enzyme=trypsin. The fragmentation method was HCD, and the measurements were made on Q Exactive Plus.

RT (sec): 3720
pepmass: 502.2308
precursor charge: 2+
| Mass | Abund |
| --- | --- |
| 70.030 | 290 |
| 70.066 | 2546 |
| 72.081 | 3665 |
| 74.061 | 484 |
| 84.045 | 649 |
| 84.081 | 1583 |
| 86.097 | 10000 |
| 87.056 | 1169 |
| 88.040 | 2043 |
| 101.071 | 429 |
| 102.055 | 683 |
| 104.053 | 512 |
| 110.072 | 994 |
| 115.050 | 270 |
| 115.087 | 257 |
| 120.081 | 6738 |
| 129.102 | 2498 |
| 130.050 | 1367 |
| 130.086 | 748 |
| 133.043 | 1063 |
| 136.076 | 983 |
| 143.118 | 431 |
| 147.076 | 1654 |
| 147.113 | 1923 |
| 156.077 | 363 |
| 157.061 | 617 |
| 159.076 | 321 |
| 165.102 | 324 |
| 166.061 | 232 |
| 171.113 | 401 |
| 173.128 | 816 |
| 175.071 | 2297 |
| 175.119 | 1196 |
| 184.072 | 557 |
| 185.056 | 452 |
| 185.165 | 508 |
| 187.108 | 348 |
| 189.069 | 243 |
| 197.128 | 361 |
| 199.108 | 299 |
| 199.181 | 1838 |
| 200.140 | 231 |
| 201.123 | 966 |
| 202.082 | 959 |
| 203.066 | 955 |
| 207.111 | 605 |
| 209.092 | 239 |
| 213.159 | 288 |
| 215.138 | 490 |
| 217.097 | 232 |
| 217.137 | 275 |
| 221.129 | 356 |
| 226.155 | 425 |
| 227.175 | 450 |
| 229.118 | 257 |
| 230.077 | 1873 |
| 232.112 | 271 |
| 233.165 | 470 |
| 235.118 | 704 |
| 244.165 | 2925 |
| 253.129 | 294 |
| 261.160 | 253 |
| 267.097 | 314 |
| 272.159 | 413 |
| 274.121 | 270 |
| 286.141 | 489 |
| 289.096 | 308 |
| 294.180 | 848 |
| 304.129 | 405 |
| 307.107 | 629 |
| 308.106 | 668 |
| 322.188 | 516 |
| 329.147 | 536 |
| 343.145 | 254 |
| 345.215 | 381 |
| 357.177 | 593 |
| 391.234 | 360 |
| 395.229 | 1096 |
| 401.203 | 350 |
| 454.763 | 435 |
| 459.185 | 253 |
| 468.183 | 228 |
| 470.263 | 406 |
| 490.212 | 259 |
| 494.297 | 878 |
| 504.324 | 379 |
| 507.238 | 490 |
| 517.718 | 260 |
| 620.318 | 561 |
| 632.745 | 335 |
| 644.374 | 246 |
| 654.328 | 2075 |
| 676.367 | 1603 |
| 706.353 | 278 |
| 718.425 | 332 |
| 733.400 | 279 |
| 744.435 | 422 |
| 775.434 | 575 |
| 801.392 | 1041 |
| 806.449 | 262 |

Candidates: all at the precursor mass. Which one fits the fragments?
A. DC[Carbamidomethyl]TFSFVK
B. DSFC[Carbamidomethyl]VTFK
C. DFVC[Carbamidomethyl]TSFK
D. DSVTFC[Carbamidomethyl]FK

Chosen: B (DSFC[Carbamidomethyl]VTFK).

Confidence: 0.99
Identified fragments: 72.081 V immonium; 74.061 T immonium; 84.081 K-17 immonium; 88.040 a1; 120.081 F immonium; 129.102 y1-18; 130.086 y1-17; 133.043 C(cam) immonium; 147.113 y1; 175.071 a2; 185.056 b2-18; 203.066 b2; 294.180 y2; 395.229 y3; 401.203 y6^2; 494.297 y4; 654.328 y5; 801.392 y6
Looks chimeric with: NDVGDLFPK (2+), giving 230.077 b2; 244.165 y2; 329.147 b3; 391.234 y3; 676.367 y6; 775.434 y7